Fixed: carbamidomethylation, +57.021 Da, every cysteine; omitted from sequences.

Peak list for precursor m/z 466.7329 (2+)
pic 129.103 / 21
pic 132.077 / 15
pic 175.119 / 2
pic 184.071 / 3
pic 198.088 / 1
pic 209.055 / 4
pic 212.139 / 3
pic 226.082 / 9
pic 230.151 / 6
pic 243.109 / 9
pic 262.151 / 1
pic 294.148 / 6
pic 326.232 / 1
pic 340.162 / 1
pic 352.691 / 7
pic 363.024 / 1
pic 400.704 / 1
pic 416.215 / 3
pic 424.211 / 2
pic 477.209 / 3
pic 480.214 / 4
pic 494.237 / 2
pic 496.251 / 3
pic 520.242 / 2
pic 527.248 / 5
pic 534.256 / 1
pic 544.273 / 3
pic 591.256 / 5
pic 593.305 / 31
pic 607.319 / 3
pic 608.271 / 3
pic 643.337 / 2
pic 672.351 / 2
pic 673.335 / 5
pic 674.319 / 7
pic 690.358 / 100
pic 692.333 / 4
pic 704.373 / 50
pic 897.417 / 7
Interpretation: NQPPSFSR
Confidence: 0.99
Monoisotopic mass: 931.4512 Da; Matched intensity: 48%; Backbone bonds with an ion: 5 of 7; Protein: Interferon-related developmental regulator 1 (LOC113502267, A0A7E5WFT7); Position in protein: 245-252; Observed mass: 931.451 Da
Ion assignments:
- y1, 175.119
- b2-NH3, 226.082
- b2, 243.109
- y2, 262.151
- b3, 340.162
- y7-H2O++, 400.704
- y4, 496.251
- y5, 593.305
- y6-H2O, 672.351
- y6-NH3, 673.335
- y6, 690.358

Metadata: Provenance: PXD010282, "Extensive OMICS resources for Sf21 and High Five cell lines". The study's record names Spodoptera frugiperda and Trichoplusia ni. The enzyme used for digestion was trypsin. Charge deconvolution was applied to those fragments whose charge was readable.